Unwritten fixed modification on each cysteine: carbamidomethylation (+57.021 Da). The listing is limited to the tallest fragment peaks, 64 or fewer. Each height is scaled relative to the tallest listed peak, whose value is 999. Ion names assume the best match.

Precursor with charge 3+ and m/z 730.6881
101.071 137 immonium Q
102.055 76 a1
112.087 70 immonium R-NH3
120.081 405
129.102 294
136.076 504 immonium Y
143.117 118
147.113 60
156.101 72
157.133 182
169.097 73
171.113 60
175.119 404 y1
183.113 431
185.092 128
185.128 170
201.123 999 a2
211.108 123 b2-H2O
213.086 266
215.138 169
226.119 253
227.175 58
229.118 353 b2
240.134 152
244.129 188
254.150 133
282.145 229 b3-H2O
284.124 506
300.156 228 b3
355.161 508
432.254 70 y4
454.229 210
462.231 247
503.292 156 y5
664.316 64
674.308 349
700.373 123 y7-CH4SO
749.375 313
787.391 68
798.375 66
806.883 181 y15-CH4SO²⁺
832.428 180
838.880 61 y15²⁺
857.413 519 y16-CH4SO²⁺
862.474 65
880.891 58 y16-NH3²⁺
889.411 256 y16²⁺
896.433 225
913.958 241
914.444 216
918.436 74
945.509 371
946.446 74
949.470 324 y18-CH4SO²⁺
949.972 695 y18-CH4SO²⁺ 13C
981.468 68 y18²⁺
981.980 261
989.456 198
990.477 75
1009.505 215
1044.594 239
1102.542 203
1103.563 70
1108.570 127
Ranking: {"EVALTDAVNSLYQNM[+15.9949]AGLSR with a sodium ion in place of a proton (+21.982 Da) (unlocalised)": "low"}
Precursor neutral mass: 2189.042 Da

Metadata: The biological material was derived from Phaeocystis antarctica. Enzymatic digestion was performed using trypsin. Data acquired on Q Exactive.